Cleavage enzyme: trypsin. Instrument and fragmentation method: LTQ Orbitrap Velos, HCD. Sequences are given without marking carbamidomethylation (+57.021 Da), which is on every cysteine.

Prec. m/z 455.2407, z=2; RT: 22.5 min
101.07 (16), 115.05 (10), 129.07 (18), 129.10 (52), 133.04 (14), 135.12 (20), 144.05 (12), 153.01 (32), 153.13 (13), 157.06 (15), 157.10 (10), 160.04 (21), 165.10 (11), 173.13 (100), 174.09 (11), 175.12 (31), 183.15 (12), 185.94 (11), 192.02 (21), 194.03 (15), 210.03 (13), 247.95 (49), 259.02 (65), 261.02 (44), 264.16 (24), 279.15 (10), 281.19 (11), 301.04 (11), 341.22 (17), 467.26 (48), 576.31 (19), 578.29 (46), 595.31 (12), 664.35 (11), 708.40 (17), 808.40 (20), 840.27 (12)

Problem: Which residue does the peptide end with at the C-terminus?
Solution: Lysine, i.e. K.

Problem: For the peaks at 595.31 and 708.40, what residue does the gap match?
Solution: The distance between the peaks is 113.09, which fits the residue mass of leucine or isoleucine (L/I), 113.08.

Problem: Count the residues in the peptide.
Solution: 8 amino acid residues.

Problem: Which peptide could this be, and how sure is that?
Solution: NSLQGEQK[+6.0201]
ID confidence: 0.99
Could also be: none

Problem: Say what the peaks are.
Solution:
mz,ion
467.26,y4+
578.29,y5-NH3+
264.16,y2-NH3+
135.12,y1-H2O+
708.40,y6+
101.07,immonium Q
153.13,y1+
595.31,y5+
281.19,y2+
174.09,a2+

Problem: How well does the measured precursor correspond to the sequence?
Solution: Referenced to the computed m/z of 455.2402, the error is +1.1 ppm.

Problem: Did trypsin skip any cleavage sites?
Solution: There are none.